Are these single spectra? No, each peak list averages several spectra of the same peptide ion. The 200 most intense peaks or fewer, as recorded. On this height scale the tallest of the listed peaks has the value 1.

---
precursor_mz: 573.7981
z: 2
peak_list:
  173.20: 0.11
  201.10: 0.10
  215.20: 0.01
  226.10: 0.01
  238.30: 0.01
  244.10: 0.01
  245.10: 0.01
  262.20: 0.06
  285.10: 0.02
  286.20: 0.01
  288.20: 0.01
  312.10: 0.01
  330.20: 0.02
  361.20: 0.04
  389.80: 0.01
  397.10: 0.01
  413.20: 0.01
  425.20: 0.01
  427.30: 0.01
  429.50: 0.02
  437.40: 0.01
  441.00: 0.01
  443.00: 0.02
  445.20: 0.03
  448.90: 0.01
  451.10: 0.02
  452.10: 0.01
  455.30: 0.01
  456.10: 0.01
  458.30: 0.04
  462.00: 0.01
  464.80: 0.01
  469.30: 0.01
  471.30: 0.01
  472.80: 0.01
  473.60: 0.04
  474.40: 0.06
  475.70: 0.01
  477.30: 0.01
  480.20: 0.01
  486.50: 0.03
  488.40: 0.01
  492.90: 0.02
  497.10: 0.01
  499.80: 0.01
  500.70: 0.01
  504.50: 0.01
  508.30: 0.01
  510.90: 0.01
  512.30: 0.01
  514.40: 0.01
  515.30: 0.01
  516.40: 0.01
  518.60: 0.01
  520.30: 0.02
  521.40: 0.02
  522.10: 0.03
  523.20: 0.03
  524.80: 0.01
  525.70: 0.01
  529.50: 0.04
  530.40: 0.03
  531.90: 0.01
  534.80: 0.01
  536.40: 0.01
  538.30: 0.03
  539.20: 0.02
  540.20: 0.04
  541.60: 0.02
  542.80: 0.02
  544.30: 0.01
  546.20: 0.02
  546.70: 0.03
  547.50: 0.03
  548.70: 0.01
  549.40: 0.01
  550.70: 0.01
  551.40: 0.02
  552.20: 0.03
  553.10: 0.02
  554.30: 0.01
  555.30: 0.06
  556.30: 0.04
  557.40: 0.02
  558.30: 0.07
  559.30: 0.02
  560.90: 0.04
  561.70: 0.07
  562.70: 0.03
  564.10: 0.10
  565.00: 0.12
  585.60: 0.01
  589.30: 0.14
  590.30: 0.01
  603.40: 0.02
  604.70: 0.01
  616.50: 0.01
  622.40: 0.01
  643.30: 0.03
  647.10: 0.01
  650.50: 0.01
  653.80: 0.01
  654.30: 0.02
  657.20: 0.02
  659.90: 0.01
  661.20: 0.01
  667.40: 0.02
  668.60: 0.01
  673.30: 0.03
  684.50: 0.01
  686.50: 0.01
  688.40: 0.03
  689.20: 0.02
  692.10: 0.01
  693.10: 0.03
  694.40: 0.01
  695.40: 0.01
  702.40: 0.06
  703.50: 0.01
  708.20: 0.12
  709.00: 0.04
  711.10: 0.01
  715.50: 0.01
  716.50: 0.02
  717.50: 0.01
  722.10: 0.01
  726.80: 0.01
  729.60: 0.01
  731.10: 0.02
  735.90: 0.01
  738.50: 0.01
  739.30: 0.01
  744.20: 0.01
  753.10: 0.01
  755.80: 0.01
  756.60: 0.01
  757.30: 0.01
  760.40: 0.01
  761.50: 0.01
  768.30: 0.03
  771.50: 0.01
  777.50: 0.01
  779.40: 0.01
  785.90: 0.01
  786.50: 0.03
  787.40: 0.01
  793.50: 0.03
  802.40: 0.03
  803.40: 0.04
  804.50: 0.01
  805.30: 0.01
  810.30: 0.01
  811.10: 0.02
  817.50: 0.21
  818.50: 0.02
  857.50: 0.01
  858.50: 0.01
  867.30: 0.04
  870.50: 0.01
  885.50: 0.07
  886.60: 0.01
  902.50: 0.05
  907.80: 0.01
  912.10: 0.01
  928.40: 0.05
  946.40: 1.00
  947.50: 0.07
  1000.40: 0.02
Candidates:
- SIEDLDLVDK 0.99
Mods: none
Theoretical neutral mass: 1145.5816 Da
Backbone bonds with an ion: 7 of 9
From protein: 1-(5-phosphoribosyl)-5-[(5-phosphoribosylamino)methylideneamino] imidazole-4-carboxamide isomerase (SPAC3F10.09, Q10184)
Stretches of unproven order: S1-I2, D9-K10
Peak assignments:
- 173.20: a2+
- 201.10: b2+
- 262.20: y2+
- 330.20: b3+
- 361.20: y3+
- 445.20: b4+
- 474.40: y4+
- 540.20: b5-H2O+
- 558.30: b5+
- 559.30: b5+ 13C
- 565.00: p-H2O++
- 589.30: y5+
- 590.30: y5+ 13C
- 673.30: b6+
- 702.40: y6+
- 703.50: y6+ 13C
- 768.30: b7-H2O+
- 786.50: b7+
- 787.40: b7+ 13C
- 817.50: y7+
- 818.50: y7+ 13C
- 885.50: b8+
- 886.60: b8+ 13C
- 928.40: y8-H2O+
- 946.40: y8+
- 947.50: y8+ 13C

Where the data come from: In terms of species, the sample is from Schizosaccharomyces pombe. Fragmentation | CID. Fragment masses are of low resolution, good to about 0.5 m/z.